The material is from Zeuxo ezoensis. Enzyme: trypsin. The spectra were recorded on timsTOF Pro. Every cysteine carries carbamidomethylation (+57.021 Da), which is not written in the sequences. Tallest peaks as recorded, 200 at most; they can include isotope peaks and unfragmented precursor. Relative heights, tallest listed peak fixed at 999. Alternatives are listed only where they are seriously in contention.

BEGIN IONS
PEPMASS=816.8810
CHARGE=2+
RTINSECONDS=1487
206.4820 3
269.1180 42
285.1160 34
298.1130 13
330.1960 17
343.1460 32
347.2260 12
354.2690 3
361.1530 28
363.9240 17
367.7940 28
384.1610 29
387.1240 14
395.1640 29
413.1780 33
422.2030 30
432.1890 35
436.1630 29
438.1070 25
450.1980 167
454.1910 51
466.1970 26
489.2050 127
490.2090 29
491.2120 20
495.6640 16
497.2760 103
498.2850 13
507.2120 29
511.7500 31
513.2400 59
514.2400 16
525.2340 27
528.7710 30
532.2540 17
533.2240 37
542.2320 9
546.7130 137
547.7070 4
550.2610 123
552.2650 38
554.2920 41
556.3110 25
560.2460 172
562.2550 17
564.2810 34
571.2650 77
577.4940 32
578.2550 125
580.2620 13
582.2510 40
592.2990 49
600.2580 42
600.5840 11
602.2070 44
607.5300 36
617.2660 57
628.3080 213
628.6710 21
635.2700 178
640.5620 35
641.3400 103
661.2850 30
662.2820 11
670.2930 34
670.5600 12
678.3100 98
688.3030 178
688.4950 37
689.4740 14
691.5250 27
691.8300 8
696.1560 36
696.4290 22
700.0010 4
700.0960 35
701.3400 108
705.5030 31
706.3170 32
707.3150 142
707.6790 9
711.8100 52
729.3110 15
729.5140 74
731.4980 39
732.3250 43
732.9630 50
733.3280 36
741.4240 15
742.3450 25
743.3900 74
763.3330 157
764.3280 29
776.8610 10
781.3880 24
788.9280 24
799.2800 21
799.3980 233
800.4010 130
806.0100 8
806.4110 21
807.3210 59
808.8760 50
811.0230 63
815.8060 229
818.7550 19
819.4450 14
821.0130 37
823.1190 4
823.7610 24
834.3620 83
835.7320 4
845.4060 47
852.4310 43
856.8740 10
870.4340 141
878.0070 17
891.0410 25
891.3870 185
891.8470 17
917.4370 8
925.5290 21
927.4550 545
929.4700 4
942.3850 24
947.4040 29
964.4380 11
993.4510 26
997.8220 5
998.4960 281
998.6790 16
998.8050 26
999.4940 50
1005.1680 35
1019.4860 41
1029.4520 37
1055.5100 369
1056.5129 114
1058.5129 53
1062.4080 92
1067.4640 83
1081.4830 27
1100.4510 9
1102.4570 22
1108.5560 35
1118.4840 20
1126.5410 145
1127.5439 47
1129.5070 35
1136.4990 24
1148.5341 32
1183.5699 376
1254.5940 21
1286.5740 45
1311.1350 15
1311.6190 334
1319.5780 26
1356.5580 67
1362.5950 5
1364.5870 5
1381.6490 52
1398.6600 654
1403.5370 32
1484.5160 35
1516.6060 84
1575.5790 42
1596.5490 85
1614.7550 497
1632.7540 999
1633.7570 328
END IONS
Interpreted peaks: 361.1530 [b4-H2O], 432.1890 [b5-H2O], 450.1980 [b5], 489.2050 [b6-H2O], 490.2090 [b6-H2O isotope], 491.2120 [b6-H2O 2nd isotope], 497.2760 [y5], 507.2120 [b6], 554.2920 [y6], 560.2460 [b7-H2O], 578.2550 [b7], 592.2990 [y15 2+], 617.2660 [b8-H2O], 635.2700 [b8], 641.3400 [y7], 678.3100 [a9], 688.3030 [b9-H2O], 706.3170 [b9], 763.3330 [b10], 781.3880 [y9-H2O], 799.3980 [y9], 800.4010 [y9 isotope], 834.3620 [b11], 852.4310 [y10-H2O], 870.4340 [y10], 891.3870 [b12], 927.4550 [y11], 998.4960 [y12], 999.4940 [y12 isotope], 1055.5100 [y13], 1056.5129 [y13 isotope], 1108.5560 [y14-H2O], 1118.4840 [b15-H2O], 1126.5410 [y14], 1127.5439 [y14 isotope], 1136.4990 [b15], 1183.5699 [y15], 1254.5940 [y16], 1286.5740 [b17-H2O], 1311.6190 [y17], 1381.6490 [y18-NH3], 1398.6600 [y18], 1632.7540 [p], 1633.7570 [p isotope]
Putative peptide: SFSGAGAGAGAGTSGPAGPR
Match probability: 0.99
Mods: none; Chemical formula: C67H105N23O25; Calculated monoisotopic mass: 1631.7652 Da; Mass error: -10.9 ppm; Bonds covered: 14 of 19; Peptide ends: one end was not made by the enzyme; Order taken from the database: S1-F2, P16-R20